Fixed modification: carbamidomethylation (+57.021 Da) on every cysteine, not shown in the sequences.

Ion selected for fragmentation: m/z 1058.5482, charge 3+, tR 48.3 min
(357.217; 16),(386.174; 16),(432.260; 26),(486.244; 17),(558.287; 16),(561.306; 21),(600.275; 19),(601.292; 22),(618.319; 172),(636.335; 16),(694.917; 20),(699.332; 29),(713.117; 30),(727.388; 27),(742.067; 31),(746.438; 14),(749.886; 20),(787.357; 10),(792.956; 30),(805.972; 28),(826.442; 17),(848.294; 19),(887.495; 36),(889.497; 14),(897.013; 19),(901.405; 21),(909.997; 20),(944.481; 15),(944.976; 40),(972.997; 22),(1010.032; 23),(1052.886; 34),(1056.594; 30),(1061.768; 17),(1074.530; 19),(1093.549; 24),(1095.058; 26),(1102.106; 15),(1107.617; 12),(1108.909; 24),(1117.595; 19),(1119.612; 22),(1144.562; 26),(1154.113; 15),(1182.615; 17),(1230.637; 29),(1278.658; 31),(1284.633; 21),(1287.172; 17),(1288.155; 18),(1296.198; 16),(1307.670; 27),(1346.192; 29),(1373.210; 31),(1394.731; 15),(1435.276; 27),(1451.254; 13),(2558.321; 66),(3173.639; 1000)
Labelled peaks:
mz,ion
386.174,b4
432.260,y4
561.306,y5
601.292,y6-NH3
618.319,y6
887.495,y9
1010.032,y19^2
1052.886,precursor-NH3^3
1093.549,b21^2
1102.106,y21^2
1117.595,y11
1278.658,b25^2
1394.731,y27^2
3173.639,precursor
Likeliest peptide: VGNDVTEANAALKPETLYGLETGLVGEGTVR
Reliability: 90%
Could also be: n/a
PTMs: none
Formula: C137H225N37O49
Species: Caulobacter vibrioides

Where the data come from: Sample source (organism): Caulobacter vibrioides NA1000. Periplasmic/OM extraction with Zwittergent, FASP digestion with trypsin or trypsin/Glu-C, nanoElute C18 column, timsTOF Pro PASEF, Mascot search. Recorded for this sample: strain: NA1000; medium: PYE. Digestion enzyme: trypsin. The peptides were measured on timsTOF Pro.